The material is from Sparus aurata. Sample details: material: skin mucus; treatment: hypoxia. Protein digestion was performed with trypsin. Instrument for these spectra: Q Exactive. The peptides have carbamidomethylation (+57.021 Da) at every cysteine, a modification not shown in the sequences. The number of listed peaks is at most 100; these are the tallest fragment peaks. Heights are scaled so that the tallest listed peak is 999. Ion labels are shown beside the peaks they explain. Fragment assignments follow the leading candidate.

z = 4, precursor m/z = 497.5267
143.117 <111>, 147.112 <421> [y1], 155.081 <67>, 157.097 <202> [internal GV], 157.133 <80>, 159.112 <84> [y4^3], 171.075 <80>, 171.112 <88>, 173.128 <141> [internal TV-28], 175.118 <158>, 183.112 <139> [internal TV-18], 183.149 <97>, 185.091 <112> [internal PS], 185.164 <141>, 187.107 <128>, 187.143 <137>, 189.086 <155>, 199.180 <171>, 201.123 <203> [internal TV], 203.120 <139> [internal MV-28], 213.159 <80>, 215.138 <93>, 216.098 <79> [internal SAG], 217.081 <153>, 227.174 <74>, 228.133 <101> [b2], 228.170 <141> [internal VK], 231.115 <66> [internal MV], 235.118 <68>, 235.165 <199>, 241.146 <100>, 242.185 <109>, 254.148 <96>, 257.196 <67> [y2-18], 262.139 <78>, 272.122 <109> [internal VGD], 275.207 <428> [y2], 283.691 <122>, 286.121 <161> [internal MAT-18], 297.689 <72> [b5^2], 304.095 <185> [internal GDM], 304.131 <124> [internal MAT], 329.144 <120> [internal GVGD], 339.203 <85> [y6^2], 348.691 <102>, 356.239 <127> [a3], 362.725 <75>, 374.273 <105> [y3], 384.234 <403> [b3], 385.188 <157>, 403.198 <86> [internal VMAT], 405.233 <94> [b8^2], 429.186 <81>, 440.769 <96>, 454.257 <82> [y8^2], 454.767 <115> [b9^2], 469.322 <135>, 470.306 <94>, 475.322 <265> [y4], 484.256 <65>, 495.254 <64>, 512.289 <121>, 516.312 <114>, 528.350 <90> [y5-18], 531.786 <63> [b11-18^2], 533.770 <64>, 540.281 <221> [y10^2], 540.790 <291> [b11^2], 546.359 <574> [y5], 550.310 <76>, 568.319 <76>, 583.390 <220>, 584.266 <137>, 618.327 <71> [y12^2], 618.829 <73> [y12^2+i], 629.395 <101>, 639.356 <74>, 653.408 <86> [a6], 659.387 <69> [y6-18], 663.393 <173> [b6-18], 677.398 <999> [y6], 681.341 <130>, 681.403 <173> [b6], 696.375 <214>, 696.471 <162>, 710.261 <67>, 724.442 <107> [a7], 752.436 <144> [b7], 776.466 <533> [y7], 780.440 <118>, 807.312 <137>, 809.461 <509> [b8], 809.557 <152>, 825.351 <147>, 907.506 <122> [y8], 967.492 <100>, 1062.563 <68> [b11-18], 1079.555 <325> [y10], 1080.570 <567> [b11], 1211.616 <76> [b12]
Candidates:
  LNRLPSAGVGDMVMATVKK - confident, 99%
Mods: none; Calculated mass: 1986.0754 Da; Share of listed intensity explained: 63%; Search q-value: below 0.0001; Source protein: Large ribosomal subunit protein uL14 (RPL23, A0A671UMH9); Protein's organism: Sparus aurata; Measured neutral mass: 1986.078 Da; Residues whose order the peaks leave open: L1-N2, L4-P5, G10-D11